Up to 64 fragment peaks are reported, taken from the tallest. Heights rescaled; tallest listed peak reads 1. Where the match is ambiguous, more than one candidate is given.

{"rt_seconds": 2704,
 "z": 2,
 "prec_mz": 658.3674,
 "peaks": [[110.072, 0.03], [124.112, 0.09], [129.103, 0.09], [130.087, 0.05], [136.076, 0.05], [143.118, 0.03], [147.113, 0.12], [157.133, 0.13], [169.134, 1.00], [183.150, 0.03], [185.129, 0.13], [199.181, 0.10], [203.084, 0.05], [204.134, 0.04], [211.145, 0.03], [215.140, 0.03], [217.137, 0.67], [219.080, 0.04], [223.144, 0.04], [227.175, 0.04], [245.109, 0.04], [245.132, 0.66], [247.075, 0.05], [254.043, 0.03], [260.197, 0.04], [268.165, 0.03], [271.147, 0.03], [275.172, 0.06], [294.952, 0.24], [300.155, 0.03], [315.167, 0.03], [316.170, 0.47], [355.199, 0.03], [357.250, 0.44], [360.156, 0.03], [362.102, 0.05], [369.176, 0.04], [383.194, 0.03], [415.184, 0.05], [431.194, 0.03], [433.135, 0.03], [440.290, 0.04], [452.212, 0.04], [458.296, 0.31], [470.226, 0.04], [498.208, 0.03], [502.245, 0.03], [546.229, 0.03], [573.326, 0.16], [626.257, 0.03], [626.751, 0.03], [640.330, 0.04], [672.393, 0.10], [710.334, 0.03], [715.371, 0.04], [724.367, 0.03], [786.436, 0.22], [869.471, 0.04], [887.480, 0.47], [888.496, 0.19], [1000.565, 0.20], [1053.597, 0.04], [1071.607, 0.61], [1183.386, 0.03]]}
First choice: LMALTNVDTPLK
Probability: 0.99
Not ruled out: none
PTMs: none
Mass error: -1.1 ppm
Intensity explained: 65%
Bond coverage: 10 of 11
Source protein: Cell division cycle 5-like protein (CDC5L, Q99459)
Precursor neutral mass: 1314.720 Da
Labelled peaks: 147.113 = y1+, 260.197 = y2+, 357.250 = y3+, 458.296 = y4+, 573.326 = y5+, 672.393 = y6+, 786.436 = y7+, 887.480 = y8+, 1000.565 = y9+, 1071.607 = y10+, 245.132 = b2+, 316.170 = b3+, 129.103 = y1-H2O+, 130.087 = y1-NH3+, 440.290 = y4-H2O+, 869.471 = y8-H2O+, 1053.597 = y10-H2O+, 217.137 = a2+, 157.133 = internal AL-CO, 183.150 = internal PL-CO, 185.129 = internal AL, 203.084 = internal MA, 211.145 = internal PL, 215.140 = internal LT, 315.167 = internal TNV

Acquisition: The sample derives from Homo sapiens. The method of fragmentation was HCD.